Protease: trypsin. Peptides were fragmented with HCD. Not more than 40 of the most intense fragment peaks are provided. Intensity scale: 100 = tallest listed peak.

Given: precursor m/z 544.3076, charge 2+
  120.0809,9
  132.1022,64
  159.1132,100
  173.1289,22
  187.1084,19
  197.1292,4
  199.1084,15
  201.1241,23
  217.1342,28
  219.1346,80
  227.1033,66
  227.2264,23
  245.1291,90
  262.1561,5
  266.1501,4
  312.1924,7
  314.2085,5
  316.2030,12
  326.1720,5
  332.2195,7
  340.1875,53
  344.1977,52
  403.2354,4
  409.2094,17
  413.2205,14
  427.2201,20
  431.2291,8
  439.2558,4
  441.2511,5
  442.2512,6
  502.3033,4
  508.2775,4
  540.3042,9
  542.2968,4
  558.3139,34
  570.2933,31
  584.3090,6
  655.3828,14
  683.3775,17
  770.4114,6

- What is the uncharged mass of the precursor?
  Subtract 1.00728 from the m/z and multiply the result by 2: 1086.601 Da.

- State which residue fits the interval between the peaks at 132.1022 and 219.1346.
  Gap: 87.0324 | Match: serine (S) | Residue mass: 87.0320

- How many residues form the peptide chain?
  10 residues long.

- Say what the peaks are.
  132.1022 y(1)+, 219.1346 y(2)+, 332.2195 y(3)+, 558.3139 y(5)+, 187.1084 b(2)+, 431.2291 b(4)+, 201.1241 y(2)-H2O+, 314.2085 y(3)-H2O+, 540.3042 y(5)-H2O+, 266.1501 b(3)-H2O+, 413.2205 b(4)-H2O+, 159.1132 a(2)+, 403.2354 a(4)+, 197.1292 int(VP), 199.1084 int(PE-CO), 217.1342 int(PF-CO), 227.1033 int(PE), 245.1291 int(PF), 326.1720 int(VPE), 340.1875 int(PEL), 344.1977 int(VPF), 427.2201 int(PELS), 439.2558 int(VPEL), 441.2511 int(PFVP), 570.2933 int(PFVPE), 683.3775 int(PFVPEL), 120.0809 Imm-F

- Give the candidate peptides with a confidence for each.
  1) SVPFVPELSL [0.99]

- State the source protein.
  Vitellogenin 4 precursor (vtg4, A0A8M1NAN4), residues 930 to 939; the same sequence is also encoded elsewhere (other genes: 1).

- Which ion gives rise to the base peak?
  What appears at m/z 159.1132 is a(2)+, namely the first 2 residues (SV), charge 1+, minus CO.